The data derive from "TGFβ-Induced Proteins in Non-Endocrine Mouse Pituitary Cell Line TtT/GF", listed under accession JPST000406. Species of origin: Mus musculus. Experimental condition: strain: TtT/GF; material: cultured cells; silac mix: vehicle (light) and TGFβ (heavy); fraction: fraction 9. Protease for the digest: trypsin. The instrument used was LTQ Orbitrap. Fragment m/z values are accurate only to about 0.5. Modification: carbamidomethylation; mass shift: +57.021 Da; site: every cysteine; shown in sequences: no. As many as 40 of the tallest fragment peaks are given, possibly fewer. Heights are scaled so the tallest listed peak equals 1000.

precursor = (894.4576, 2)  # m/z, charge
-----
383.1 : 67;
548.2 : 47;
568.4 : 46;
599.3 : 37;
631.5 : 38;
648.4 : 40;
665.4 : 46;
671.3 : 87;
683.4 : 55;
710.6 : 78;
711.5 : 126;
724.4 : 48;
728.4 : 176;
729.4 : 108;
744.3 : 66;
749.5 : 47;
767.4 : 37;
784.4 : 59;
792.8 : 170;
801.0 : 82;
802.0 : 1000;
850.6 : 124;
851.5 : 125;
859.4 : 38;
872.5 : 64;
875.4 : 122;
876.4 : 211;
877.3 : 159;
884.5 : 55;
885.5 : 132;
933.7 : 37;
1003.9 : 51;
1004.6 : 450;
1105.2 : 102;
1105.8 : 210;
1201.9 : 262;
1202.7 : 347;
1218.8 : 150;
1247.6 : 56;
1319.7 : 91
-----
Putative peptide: NAPWTLTPEFLAEHR(+6) (prob. 90%)
Modified residues: a heavy SILAC label on R15 | Monoisotopic mass: 1786.9098 Da | Intensity explained: 43% | Backbone bonds with an ion: 6 of 14 | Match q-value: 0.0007 | Protein match: Choline-phosphate cytidylyltransferase A (Pcyt1a, P49586) | Position in protein: 148-162 | Taxon: Mus musculus | Neutral mass: 1786.901 Da
Ions assigned: 631.5 -> y5 | 1004.6 -> y8 | 1105.8 -> y9 | 1218.8 -> y10 | 1319.7 -> y11 | 802.0 -> y13++ | 683.4 -> b6 | 784.4 -> b7 | 665.4 -> b6-H2O | 767.4 -> b7-NH3 | 885.5 -> p-H2O++